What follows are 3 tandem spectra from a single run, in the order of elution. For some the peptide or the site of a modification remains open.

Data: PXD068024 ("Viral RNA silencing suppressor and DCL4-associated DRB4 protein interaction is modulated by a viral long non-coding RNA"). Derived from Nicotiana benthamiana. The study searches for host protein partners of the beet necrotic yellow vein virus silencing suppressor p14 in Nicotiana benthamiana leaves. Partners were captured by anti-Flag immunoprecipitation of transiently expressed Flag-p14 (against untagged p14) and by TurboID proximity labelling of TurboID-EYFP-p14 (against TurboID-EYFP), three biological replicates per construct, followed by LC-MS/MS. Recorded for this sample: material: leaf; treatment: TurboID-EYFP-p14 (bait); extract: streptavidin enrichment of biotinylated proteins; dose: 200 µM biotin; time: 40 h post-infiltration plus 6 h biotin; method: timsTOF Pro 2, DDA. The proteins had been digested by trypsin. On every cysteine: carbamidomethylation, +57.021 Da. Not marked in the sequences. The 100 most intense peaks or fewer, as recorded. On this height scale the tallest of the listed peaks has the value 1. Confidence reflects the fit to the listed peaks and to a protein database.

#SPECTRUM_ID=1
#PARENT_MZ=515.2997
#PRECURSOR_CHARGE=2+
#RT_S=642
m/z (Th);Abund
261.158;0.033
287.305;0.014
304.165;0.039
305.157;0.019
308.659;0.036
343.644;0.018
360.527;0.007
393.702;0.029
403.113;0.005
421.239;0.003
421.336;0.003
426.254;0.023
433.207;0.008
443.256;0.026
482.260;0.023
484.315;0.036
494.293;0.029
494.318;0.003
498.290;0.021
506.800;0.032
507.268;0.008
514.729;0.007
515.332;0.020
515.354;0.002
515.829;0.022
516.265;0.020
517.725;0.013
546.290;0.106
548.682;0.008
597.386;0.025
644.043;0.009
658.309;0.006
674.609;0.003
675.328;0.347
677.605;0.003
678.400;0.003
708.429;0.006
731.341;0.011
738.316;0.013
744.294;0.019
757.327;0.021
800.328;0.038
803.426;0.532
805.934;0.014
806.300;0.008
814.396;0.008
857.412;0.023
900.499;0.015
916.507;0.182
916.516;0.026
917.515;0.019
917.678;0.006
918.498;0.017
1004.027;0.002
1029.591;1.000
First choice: ILKEIEER (99%)
PTMs: none | Formula: C45H80N12O15 | Mass error: -1.7 ppm | Cleavages seen: 6 of 7 | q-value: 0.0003 | Residues the ladder does not order: E7-R8
Annotated peaks: y2 304.165, y6-NH3²⁺ 393.702, y3 433.207, b4 484.315, y4 546.290, b5 597.386, y5-NH3 658.309, y5 675.328, b6-H2O 708.429, y6 803.426, y7 916.507, y7 isotope 917.515, parent 1029.591

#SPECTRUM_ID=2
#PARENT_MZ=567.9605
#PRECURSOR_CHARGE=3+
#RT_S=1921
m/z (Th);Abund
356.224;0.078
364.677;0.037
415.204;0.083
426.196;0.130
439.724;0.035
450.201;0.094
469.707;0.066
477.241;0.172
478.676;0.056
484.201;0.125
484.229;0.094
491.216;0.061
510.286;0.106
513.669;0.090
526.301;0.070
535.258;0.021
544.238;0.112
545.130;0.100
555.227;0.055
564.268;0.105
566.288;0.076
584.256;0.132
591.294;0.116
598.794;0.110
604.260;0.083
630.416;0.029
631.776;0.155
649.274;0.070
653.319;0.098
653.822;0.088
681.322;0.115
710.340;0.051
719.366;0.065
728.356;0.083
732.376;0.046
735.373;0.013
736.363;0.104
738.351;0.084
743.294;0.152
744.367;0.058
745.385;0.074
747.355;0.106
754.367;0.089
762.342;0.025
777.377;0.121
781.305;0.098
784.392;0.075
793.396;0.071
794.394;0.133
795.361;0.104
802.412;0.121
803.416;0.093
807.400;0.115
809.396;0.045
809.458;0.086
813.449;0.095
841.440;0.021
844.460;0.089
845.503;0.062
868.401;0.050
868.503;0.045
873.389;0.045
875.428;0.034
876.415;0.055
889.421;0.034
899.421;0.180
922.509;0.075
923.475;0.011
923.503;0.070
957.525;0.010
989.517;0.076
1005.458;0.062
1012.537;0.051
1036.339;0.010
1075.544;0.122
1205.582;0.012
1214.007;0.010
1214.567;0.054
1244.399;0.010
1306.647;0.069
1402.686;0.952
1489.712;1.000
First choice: VLSPTESFIHSLDEK (99%)
PTMs: none | Formula: C76H120N18O26 | Mass error: -1.4 ppm | Cleavages seen: 7 of 14 | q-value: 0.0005 | Residues the ladder does not order: V1-L2, T5-E6, S7-F8, S11-K15
Annotated peaks: y6²⁺ 364.677, y5 591.294, y11²⁺ 653.319, y11²⁺ isotope 653.822, y6-H2O 710.340, y6 728.356, y13-H2O²⁺ 736.363, y14-NH3²⁺ 793.396, y7 841.440, y9 1075.544, y12 1402.686, y13 1489.712

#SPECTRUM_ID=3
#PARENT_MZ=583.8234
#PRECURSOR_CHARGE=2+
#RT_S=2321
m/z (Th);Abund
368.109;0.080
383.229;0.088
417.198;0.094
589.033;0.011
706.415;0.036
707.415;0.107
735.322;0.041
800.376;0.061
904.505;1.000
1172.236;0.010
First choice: VYPTLAIFDK (60%)
Annotated peaks: internal-PTLA 383.229, y6 706.415, y8 904.505